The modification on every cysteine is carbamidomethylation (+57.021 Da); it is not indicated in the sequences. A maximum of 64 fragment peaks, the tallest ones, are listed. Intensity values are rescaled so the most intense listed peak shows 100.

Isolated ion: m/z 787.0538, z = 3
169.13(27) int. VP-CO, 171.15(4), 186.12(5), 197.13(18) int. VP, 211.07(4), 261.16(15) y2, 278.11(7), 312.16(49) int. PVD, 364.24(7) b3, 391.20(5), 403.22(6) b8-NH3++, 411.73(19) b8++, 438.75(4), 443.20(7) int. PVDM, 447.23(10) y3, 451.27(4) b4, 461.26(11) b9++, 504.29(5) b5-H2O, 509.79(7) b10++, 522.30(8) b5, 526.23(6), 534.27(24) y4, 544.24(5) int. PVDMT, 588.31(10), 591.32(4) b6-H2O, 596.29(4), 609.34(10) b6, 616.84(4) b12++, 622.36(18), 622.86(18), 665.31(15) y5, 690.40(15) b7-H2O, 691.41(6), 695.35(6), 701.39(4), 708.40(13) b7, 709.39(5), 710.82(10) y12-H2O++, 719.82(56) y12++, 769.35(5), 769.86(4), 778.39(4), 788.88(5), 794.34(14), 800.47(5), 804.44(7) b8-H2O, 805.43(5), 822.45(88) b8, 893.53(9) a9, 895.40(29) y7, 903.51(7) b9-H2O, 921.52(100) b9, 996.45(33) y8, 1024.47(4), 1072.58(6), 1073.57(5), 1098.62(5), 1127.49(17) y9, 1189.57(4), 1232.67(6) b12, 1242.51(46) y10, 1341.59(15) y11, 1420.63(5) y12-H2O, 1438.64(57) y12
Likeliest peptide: LLHSASVNVPVDMTTEMSWNK (confidence 99%)
Modified residues: none; Chemical formula: C102H163N27O33S2; Explained intensity: 82%; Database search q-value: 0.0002; Observed mass: 2358.140 Da; Order not fixed by the main ion series: L1-H3, T15-E16, N20-K21

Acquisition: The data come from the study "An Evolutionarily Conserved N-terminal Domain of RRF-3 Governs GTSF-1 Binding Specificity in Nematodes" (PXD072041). Organisms in this study: Caenorhabditis briggsae and Pristionchus pacificus. Sample conditions: material: whole animals (gravid adults); genotype: wild type; treatment: IgG control (rabbit IgG); time: adult; extract: immunoprecipitation. The enzyme used for digestion was trypsin. Run on Q Exactive Plus, fragmented with HCD.